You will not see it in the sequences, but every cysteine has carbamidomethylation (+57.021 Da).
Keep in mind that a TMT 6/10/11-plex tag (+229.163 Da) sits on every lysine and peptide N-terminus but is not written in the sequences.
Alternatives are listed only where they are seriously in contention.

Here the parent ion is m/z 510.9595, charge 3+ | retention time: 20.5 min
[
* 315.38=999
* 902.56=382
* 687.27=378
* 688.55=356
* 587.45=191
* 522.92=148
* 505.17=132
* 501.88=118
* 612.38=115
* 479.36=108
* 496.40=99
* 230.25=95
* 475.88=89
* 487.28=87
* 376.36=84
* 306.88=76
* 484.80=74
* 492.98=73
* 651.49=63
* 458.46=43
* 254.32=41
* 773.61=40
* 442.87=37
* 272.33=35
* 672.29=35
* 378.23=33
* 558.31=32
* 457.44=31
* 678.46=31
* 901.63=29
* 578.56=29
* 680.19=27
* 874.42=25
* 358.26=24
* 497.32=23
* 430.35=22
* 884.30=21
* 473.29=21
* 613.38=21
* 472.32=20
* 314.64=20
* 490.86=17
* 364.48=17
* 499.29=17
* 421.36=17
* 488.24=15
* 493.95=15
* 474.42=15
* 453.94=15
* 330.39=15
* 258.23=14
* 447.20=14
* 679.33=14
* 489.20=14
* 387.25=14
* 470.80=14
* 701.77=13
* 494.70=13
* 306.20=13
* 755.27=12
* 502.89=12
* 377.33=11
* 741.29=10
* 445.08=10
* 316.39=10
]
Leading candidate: QEANTEPRK 99%
Matched intensity: 52%
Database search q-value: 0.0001
Neutral mass: 1529.857 Da
Residues the ladder does not order: P7-R8
Explained peaks: [(376.36, "y1"), (315.38, "y3^2"), (430.35, "y5^2"), (522.92, "y7^2"), (587.45, "y8^2"), (358.26, "b1"), (558.31, "b3"), (672.29, "b4"), (773.61, "b5"), (902.56, "b6"), (612.38, "y3-NH3"), (378.23, "b5-H2O^2"), (442.87, "b6-H2O^2"), (487.28, "b2 or y6^2"), (505.17, "p-H2O^3"), (377.33, "y1 M+1"), (613.38, "y3-NH3 M+1")]

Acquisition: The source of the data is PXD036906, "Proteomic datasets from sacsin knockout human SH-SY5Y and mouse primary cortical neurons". Organism(s): Mus musculus. The study asks how loss of sacsin, the protein mutated in the inherited cerebellar ataxia ARSACS, causes cellular deficits. Sacsin knockout and wild type human SH-SY5Y cells and mouse primary cortical neurons were profiled by proteome, phosphoproteome, kinome and surfaceome analyses. The single run here is a TMT-multiplexed primary neuron proteome search result that combines both genotypes. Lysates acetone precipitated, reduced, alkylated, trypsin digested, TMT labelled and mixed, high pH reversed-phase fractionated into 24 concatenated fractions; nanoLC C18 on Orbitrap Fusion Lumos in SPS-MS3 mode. Protease: trypsin. Fragmentation | CID. Fragment masses are of low resolution, good to about 0.5 m/z.